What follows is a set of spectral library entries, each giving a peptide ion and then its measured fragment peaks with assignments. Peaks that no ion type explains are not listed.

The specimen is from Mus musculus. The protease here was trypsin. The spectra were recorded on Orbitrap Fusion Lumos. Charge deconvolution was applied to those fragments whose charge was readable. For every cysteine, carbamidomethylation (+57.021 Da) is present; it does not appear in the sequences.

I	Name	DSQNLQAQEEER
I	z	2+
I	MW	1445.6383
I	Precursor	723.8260
175.071 61 a2
175.119 234 y1
198.086 59 int. SQ-H2O
203.067 72 b2
216.098 47 int. SQ
243.109 118 int. QN
304.161 121 y2
313.116 161 b3-H2O
331.122 54 b3
356.193 56 int. QNL
428.139 50 b4-NH3
433.208 93 y3
445.171 183 b4
541.227 83 b5-NH3
558.259 134 b5
562.249 147 y4
613.792 62 y10-H2O++
672.301 71 y5-H2O
673.281 60 y5-NH3
690.310 240 y5
744.319 56 y6-NH3
761.348 889 y6
872.381 217 y7-NH3
889.406 999 y7
1002.491 539 y8
1099.502 84 y9-NH3
1116.533 570 y9
Confidence: 99%